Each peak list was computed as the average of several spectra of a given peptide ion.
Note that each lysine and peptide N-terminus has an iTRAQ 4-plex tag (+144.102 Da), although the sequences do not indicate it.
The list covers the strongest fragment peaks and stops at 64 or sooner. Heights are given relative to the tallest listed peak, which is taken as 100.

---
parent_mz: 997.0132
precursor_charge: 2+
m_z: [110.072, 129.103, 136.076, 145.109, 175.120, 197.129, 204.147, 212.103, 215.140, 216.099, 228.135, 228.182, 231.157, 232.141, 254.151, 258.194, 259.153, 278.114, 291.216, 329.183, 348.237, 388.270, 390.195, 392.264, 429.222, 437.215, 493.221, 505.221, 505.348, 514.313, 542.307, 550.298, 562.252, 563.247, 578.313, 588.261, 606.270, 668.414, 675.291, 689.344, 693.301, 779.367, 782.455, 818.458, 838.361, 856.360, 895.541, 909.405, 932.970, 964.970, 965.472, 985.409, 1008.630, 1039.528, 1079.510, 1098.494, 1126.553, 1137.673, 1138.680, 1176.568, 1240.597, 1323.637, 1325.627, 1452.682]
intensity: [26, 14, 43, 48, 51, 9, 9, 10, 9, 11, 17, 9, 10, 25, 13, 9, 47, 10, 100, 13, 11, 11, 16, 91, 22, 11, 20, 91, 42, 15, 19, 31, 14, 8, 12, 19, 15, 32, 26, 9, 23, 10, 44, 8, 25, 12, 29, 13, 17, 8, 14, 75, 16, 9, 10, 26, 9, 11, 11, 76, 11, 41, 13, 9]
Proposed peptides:
1. NMDTSYEIINYLTK (firm)
Elemental formula: C83[13C]6H141N19[15N]2O28S; Calculated monoisotopic mass: 1992.0118 Da; Explained intensity: 60%; Cleavages seen: 13 of 13; Protein: Adenosine deaminase (ADA, Q8IJA9); Protein positions: 5-18; Protein's organism: Plasmodium falciparum; Residues whose order the peaks leave open: none
Fragment ions:
ion	m/z
y_1	291.216
y_2	392.264
y_3	505.348
y_4	668.414
y_5	782.455
y_6	895.541
y_7	1008.630
y_8	1137.673
b_1	259.153
b_2	390.195
b_3	505.221
b_4	606.270
b_5	693.301
b_6	856.360
b_7	985.409
b_8	1098.494
b_10	1325.627
b_4-H2O	588.261
b_5-H2O	675.291
b_6-H2O	838.361
a_1	231.157
internal LT-H2O	197.129
internal LT	215.140
internal IN	228.135
internal NY	278.114
immonium Y	136.076
whole tag	145.109
y_8 iso1	1138.680

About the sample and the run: Organism: Plasmodium falciparum. Fragmentation technique: HCD.